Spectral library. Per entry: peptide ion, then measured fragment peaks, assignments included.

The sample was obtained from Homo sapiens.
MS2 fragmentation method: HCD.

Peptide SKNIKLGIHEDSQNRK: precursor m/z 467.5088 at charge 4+
1. 101.071[5] <imm. Q>
2. 110.071[16] <imm. H>
3. 120.080[13]
4. 129.102[100] <y1-H2O>
5. 136.075[8]
6. 143.118[4]
7. 171.113[4]
8. 182.081[9]
9. 187.144[6]
10. 191.118[22]
11. 200.139[17]
12. 215.138[7]
13. 216.133[16] <b2>
14. 219.112[6]
15. 289.160[4]
16. 316.676[9] <y5(2+)>
17. 330.178[8] <b3>
18. 338.496[6] <y8(3+)>
19. 349.683[15]
20. 360.213[29]
21. 379.883[12]
22. 385.219[4] <y13(4+)>
23. 386.724[5]
24. 389.868[5]
25. 407.876[13]
26. 410.739[5]
27. 417.257[6] <y3>
28. 429.906[6]
29. 432.891[5] <y11(3+)>
30. 436.247[5]
31. 441.495[6]
32. 441.743[4]
33. 443.262[5] <b4>
34. 445.750[6] <y15(4+)>
35. 446.000[5] <y15(4+) isotope>
36. 446.912[12]
37. 458.275[9]
38. 458.786[6]
39. 459.000[5]
40. 463.252[9] <precursor-NH3(4+)>
41. 463.504[11] <precursor-NH3(4+) isotope>
42. 475.591[5] <y12(3+)>
43. 494.273[5]
44. 507.240[27] <y8(2+)>
45. 513.615[4]
46. 516.609[5]
47. 517.274[9]
48. 545.623[9]
49. 551.298[25] <y14(3+)>
50. 588.310[31]
51. 592.292[26] <y10(2+)>
52. 594.000[5] <y15(3+)>
53. 632.349[10] <y5>
54. 640.322[5] <y11-NH3(2+)>
55. 641.374[5]
56. 648.835[27] <y11(2+)>
57. 699.336[8]
58. 712.882[23] <y12(2+)>
59. 716.367[26]
60. 719.419[13]
61. 747.372[9] <y6>
62. 820.349[8]
63. 876.418[8] <y7>
64. 877.406[4]
Conf.: 0.99

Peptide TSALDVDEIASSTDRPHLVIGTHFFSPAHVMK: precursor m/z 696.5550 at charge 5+
1. 102.055[16] <imm. E>
2. 110.072[100] <imm. H>
3. 116.071[27]
4. 120.081[46] <imm. F>
5. 129.102[35] <y1-H2O>
6. 131.082[11] <internal SA-CO>
7. 136.076[25]
8. 143.082[21]
9. 147.113[23] <y1>
10. 157.134[49] <internal AL-CO>
11. 159.077[19] <internal SA>
12. 161.092[67] <a2>
13. 171.077[58] <b2-H2O>
14. 185.129[29] <internal AL>
15. 187.108[45] <internal DV-CO>
16. 189.087[49] <b2>
17. 201.123[13] <internal LD-CO>
18. 215.102[25] <internal DV>
19. 216.098[18]
20. 222.064[12]
21. 229.118[19] <internal LD>
22. 242.113[54] <b3-H2O>
23. 245.077[33] <internal DE>
24. 260.122[23] <b3>
25. 278.153[27] <y2>
26. 300.155[30] <internal ALD>
27. 330.128[15] <internal DVD>
28. 344.145[11] <internal VDE>
29. 377.223[15] <y3>
30. 430.212[14]
31. 459.171[19] <internal DVDE>
32. 600.803[13] <y10(2+)>
33. 624.404[12]
34. 682.374[18] <y6>
35. 700.368[14]
36. 702.336[12] <b7>
37. 711.360[11]
38. 720.369[13]
39. 720.697[19]
40. 736.881[14]
41. 737.366[19]
42. 769.401[23] <y7>
43. 793.081[11] <y21(3+)>
44. 810.410[16]
45. 822.087[35] <y22(3+)>
46. 831.370[14] <b8>
47. 839.771[13]
48. 840.094[20]
49. 845.769[60] <y23(3+)>
50. 879.451[12]
51. 883.472[18] <y24(3+)>
52. 883.792[23]
53. 884.465[15]
54. 916.470[39] <y8>
55. 926.484[16] <y25(3+)>
56. 964.820[25] <y26(3+)>
57. 976.493[14]
58. 998.181[13]
59. 1011.517[21]
60. 1036.187[12] <y28(3+)>
61. 1036.512[26]
62. 1063.542[30] <y9>
63. 1105.024[12]
64. 1358.665[12] <y12>
Conf.: 0.99